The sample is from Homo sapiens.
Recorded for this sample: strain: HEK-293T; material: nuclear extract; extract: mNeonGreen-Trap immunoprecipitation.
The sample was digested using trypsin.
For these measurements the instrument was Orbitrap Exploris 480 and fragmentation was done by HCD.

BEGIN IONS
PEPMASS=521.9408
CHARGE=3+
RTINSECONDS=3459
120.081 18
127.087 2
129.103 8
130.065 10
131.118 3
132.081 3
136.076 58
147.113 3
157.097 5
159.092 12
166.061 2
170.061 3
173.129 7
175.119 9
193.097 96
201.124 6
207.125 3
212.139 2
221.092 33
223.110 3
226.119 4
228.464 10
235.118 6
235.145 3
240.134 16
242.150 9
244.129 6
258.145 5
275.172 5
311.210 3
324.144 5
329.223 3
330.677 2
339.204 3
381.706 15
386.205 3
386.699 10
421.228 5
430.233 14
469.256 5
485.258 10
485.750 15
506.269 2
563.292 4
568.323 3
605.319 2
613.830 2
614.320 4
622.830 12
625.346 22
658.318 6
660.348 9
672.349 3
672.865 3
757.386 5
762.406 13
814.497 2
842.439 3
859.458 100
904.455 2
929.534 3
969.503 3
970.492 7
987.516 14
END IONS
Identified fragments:
175.119 y1 +R
469.256 y3 +FF
568.323 y4 +V
625.346 y5 +G
762.406 y6 +H
381.706 y6++
859.458 y7 +P
430.233 y7++
987.516 y8 +Q
622.830 y11++ +GSI
221.092 b2 +GY
842.439 y7-NH3
970.492 y8-NH3
485.750 y8-NH3++
613.830 y11-H2O++
614.320 y11-NH3++
193.097 a2
129.103 internal VG-CO
157.097 internal VG
173.129 internal SI-CO
201.124 internal SI
207.125 internal PH-CO
226.119 internal QP
235.118 internal PH
240.134 internal GSI-H2O
242.150 internal IQ
244.129 internal VGS
258.145 internal GSI
339.204 internal IQP
386.205 internal GSIQ
120.081 Imm-F
136.076 Imm-Y
Best hit: GYVGSIQPHGVFFR [confident]
Elemental formula: C74H106N20O18; Monoisotopic mass: 1562.7994 Da; Matched intensity: 78%; Backbone bonds with an ion: 9 of 13; From protein: Protein RRP5 homolog (PDCD11, Q14690); Location: 1329-1342; Organism: Homo sapiens; Stretches of unproven order: G1-Y2, G4-I6
Probably co-isolated: EGLRSDVFPGPSFR (3+, m/z 521.94): y4 506.269, y5 563.292, b6 658.318, y6 660.348, b7 757.386, b8 904.455